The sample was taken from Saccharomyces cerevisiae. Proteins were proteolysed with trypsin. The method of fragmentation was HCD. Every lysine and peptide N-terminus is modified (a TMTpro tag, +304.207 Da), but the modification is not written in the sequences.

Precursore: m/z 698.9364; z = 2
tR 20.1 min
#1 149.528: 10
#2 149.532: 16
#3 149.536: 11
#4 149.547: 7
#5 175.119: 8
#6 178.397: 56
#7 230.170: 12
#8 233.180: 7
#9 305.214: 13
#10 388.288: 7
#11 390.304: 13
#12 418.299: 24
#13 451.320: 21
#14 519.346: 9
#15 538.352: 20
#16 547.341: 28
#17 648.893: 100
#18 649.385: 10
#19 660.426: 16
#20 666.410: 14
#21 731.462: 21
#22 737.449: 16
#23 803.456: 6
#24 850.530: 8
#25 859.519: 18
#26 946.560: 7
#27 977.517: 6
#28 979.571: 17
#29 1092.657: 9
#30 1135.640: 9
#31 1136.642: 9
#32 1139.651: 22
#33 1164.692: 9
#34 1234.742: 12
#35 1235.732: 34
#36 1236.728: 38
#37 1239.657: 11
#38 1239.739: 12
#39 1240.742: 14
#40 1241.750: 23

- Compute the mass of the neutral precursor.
  Evaluating 2 × (m/z − 1.00728) gives 1395.858 Da.

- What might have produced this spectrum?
  LELAQSK - confident, 99%

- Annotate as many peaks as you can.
  305.214 -> tag ion, 390.304 -> a1, 418.299 -> b1, 451.320 -> y1, 519.346 -> a2, 538.352 -> y2, 547.341 -> b2, 649.385 -> y3-NH3, 660.426 -> b3, 666.410 -> y3, 731.462 -> b4, 737.449 -> y4, 850.530 -> y5, 859.519 -> b5, 946.560 -> b6, 979.571 -> y6